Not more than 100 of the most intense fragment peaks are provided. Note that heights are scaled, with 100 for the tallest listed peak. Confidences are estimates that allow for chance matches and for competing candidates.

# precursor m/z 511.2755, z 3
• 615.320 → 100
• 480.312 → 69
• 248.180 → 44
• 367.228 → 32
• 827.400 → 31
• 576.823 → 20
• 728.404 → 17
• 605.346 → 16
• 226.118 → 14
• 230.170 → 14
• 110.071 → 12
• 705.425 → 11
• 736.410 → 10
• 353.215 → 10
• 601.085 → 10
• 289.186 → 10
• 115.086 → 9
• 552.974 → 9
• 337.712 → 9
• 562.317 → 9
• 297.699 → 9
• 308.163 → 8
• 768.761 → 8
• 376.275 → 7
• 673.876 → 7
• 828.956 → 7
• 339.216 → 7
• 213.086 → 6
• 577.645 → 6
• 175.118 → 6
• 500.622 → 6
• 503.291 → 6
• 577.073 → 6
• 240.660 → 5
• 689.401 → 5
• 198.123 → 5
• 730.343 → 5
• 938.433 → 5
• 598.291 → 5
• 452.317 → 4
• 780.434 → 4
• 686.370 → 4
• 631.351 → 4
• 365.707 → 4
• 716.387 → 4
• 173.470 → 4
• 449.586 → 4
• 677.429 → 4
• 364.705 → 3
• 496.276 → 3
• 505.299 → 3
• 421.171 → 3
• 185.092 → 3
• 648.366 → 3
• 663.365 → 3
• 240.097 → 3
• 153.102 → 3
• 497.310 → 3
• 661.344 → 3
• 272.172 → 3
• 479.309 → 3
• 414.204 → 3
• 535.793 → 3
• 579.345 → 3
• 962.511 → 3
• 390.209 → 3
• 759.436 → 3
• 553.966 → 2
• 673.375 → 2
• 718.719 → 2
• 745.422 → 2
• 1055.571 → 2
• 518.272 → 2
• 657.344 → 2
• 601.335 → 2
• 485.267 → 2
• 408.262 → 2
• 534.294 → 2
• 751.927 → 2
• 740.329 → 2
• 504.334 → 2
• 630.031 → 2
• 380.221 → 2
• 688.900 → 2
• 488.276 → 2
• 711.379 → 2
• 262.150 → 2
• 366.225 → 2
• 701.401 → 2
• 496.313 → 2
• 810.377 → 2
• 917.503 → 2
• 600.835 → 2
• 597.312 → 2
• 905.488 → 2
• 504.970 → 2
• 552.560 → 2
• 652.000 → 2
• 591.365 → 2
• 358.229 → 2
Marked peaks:
175.118 y1
262.150 y2
390.209 y3
518.272 y4
615.320 y5
308.163 y5++
730.343 y6
827.400 y7
414.204 y7++
367.228 b1
480.312 b2
240.660 b2++
289.186 b3++
705.425 b4
353.215 b4++
917.503 b6
597.312 y5-H2O
598.291 y5-NH3
810.377 y7-NH3
938.433 y8-NH3
452.317 a2
677.429 a4
185.092 internal PD-CO
198.123 internal PQ-CO
213.086 internal PD
226.118 internal PQ
110.071 imm. H
230.170 whole tag
Hits:
* [TMT6plex]-HLPQPDPQQSR (prob. 99%)
Mods: a TMT 6/10/11-plex tag on the N-terminus
Calculated monoisotopic mass: 1530.8106 Da
Share of listed intensity explained: 51%
Bond coverage: 10 of 10
Taxon: Chaetomium thermophilum
Order not shown by the fragments: none

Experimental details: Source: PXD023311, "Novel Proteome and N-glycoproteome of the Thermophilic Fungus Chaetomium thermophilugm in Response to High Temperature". Sample organism: Thermochaetoides thermophila. The digestion used trypsin. Instrument = Q Exactive Plus; fragmentation = HCD.